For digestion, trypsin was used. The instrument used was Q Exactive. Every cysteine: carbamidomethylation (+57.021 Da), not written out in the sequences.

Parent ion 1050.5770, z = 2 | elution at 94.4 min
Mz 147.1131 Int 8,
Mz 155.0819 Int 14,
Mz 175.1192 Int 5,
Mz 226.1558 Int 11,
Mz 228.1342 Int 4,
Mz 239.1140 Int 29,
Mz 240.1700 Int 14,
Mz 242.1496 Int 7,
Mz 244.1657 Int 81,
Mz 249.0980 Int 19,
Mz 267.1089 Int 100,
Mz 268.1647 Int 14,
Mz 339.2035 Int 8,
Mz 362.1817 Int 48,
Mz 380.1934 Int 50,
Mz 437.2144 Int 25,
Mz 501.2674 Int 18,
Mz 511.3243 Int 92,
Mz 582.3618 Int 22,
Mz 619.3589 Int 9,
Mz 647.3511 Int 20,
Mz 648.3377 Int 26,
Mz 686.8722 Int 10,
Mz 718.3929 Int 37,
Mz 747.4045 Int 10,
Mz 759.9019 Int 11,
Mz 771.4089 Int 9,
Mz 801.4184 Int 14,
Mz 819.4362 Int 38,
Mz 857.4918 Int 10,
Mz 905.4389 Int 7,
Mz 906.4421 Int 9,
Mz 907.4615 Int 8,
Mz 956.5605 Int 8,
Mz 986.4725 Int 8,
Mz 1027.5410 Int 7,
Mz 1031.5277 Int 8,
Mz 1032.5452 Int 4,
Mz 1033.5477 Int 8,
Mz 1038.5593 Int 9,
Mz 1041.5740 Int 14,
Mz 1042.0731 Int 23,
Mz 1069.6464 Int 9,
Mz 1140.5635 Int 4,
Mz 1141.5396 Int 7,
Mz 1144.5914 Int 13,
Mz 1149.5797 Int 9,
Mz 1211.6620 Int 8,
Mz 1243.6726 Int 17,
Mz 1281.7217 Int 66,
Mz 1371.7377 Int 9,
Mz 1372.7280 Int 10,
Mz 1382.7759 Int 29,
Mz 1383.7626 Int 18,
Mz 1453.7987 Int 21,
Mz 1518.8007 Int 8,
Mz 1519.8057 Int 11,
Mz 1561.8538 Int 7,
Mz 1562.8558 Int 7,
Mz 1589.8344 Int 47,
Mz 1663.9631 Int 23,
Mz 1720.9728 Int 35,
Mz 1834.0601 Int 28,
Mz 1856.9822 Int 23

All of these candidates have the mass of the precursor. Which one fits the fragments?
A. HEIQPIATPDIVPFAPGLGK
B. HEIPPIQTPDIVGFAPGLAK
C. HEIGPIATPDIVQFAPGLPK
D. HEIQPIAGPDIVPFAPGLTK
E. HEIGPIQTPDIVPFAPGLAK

Candidate C.

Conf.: 0.99
Peak assignments:
267.11 → b2
511.32 → y5
244.17 → y2
1281.72 → y12
380.19 → b3
362.18 → b3-H2O
1589.83 → b15
819.44 → b8
718.39 → b7
1720.97 → y17
1382.78 → y13
239.11 → a2
1834.06 → y18
437.21 → b4
1663.96 → y16
1042.07 → parent-NH3²⁺
1856.98 → b18
582.36 → y6
1453.80 → y14
647.35 → b6
249.10 → b2-H2O
1243.67 → b12
1041.57 → parent-H2O²⁺
155.08 → int. GP
801.42 → b8-H2O
268.16 → int. IGP
1144.59 → b11
1519.81 → b14+i
226.16 → y2-H2O
759.90 → b14²⁺
857.49 → y8
1371.74 → b13
1069.65 → y10
619.36 → a6
1518.80 → b14
956.56 → y9
1031.53 → b10
147.11 → y1
339.20 → int. GPIA
228.13 → int. VQ